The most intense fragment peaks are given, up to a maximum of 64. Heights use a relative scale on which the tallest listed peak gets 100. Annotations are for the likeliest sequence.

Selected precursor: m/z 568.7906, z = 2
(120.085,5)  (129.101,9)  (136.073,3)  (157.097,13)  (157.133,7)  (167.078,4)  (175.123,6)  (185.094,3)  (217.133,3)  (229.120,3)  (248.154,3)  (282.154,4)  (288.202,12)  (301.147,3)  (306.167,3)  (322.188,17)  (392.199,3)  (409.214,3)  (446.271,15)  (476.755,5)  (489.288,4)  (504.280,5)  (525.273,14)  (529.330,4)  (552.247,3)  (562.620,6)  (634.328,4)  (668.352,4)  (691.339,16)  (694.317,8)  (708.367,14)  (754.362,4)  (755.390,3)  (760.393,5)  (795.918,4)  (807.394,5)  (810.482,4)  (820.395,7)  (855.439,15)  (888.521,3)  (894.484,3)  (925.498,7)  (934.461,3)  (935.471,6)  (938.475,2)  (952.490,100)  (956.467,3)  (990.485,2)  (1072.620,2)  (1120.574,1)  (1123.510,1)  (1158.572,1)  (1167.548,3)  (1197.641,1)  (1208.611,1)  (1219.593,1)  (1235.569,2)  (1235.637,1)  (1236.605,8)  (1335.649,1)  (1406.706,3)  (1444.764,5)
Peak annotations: 446.271 is y(4), 708.367 is y(6) +FD, 855.439 is y(7) +F, 952.490 is y(8) +P, 476.755 is y(8)^2+, 525.273 is y(9)^2+ +P, 185.094 is b(2) +SP, 691.339 is y(6)-NH3, 934.461 is y(8)-H2O, 935.471 is y(8)-NH3, 167.078 is b(2)-H2O, 157.097 is a(2), 392.199 is PFF internal
Ranking:
1) SPPFFDGLTR (99%)
Modifications: none; Molecular formula: C53H77N13O15; Calculated mass: 1135.5662 Da; Intensity explained: 51%; Bond coverage: 5 of 9; Measured neutral mass: 1135.567 Da

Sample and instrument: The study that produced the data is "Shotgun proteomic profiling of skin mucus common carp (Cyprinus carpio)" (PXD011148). The origin of the sample is Cyprinus carpio. The study examines how common carp skin mucus proteins change after exposure to the ciliate parasite Ichthyophthirius multifiliis. Fish were exposed by cohabitation with naturally infected gourami, and their skin mucus was sampled at 1 and 9 days post-exposure, alongside non-exposed controls (3 fish per group). Sample details: material: skin mucus; treatment: Ichthyophthirius multifiliis exposure by cohabitation; time: 9 days post-exposure; group: exposed 9 days. Cleavage enzyme: trypsin. Spectrometer: TripleTOF 5600.